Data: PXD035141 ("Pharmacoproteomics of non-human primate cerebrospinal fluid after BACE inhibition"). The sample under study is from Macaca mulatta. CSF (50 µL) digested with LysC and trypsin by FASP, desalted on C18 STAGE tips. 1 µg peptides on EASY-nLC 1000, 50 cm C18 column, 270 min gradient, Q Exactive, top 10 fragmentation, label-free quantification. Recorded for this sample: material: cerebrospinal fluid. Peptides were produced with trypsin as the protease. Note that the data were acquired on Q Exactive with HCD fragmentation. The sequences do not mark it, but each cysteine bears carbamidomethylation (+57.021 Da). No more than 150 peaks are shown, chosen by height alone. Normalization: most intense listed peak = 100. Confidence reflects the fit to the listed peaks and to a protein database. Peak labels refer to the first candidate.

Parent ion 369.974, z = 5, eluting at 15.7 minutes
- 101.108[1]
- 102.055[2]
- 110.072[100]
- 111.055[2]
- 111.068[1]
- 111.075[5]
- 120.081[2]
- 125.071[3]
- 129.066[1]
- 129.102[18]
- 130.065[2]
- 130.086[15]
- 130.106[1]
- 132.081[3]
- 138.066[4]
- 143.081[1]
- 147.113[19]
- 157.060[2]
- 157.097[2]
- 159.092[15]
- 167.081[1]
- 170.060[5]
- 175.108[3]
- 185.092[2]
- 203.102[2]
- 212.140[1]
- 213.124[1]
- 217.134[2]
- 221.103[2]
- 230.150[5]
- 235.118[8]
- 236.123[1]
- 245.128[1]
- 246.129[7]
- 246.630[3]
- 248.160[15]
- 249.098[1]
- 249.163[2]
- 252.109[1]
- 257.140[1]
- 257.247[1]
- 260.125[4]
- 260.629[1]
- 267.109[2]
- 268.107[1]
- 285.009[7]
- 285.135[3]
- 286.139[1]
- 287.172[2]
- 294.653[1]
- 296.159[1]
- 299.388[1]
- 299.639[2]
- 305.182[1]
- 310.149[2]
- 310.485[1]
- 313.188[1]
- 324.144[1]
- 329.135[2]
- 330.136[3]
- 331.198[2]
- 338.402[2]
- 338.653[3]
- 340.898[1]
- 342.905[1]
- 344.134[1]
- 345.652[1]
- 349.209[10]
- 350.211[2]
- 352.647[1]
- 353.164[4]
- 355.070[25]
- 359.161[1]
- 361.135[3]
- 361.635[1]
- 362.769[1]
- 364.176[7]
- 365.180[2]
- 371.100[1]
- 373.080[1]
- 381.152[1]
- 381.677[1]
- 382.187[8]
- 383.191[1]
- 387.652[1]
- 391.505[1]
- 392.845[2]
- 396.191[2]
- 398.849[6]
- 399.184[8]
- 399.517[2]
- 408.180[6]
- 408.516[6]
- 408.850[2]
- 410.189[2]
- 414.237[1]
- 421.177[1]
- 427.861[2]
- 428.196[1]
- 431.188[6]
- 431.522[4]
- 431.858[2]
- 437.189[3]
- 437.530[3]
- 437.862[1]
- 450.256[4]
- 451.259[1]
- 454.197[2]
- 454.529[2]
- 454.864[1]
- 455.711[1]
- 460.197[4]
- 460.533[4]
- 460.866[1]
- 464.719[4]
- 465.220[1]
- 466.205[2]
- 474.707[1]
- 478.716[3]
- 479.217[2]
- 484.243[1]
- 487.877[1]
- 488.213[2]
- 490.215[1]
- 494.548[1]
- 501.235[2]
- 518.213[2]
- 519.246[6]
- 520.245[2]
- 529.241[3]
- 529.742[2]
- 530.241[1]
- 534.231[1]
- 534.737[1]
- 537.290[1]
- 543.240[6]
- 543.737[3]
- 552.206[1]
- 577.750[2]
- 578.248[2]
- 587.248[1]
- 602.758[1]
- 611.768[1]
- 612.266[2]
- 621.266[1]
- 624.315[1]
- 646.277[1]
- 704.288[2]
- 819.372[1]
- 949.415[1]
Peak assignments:
- y1 +K, 147.113
- y2 +T, 248.160
- y3 +T, 349.209
- y3²⁺, 175.108
- y4 +T, 450.256
- y5 +S, 537.290
- y6 +S, 624.315
- b2 +HP, 235.118
- b3 +F, 382.187
- b4 +H, 519.246
- b4²⁺, 260.125
- b5²⁺ +W, 353.164
- b6²⁺ +G, 381.677
- b7 +G, 819.372
- b7²⁺, 410.189
- b8²⁺ +H, 478.716
- b9²⁺ +E, 543.240
- b10²⁺ +H, 611.768
- b10³⁺, 408.180
- b11³⁺ +S, 437.189
- b12³⁺ +S, 466.205
- y1-H2O, 129.102
- y1-NH3, 130.086
- y2-H2O, 230.150
- y3-H2O, 331.198
- b3-H2O, 364.176
- b4-H2O, 501.235
- b9-H2O²⁺, 534.231
- b10-H2O²⁺, 602.758
- b11-H2O²⁺, 646.277
- int TT-H2O, 185.092
- int TT, 203.102
- int PF-CO, 217.134
- int PF, 245.128
- int HE-H2O, 249.098
- int GGH, 252.109
- int FH-CO, 257.140
- int HE, 267.109
- int FH, 285.135
- int HW, 324.144
- int GGHE, 381.152
- immonium K, 101.108
- immonium E, 102.055
- immonium H, 110.072
- immonium F, 120.081
- immonium W, 159.092
- immonium H M+1, 111.075
- y1-H2O M+1, 130.106
- b2 M+1, 236.123
- y2 M+1, 249.163
- b4²⁺ M+1, 260.629
- int FH M+1, 286.139
- y3 M+1, 350.211
- b3-H2O M+1, 365.180
- b3 M+1, 383.191
- b10³⁺ M+1, 408.516
- b10³⁺ M+2, 408.850
- y4 M+1, 451.259
- b8²⁺ M+1, 479.217
- b4 M+1, 520.245
- b9-H2O²⁺ M+1, 534.737
- b9²⁺ M+1, 543.737
Suggested sequence: HPFHWGGHEHSSTTTK
Assignment confidence: high
Modified residues: none
Chemical formula: C82H112N26O24
Share of listed intensity explained: 63%
Precursor neutral mass: 1844.834 Da
Order not shown by the fragments: H1-P2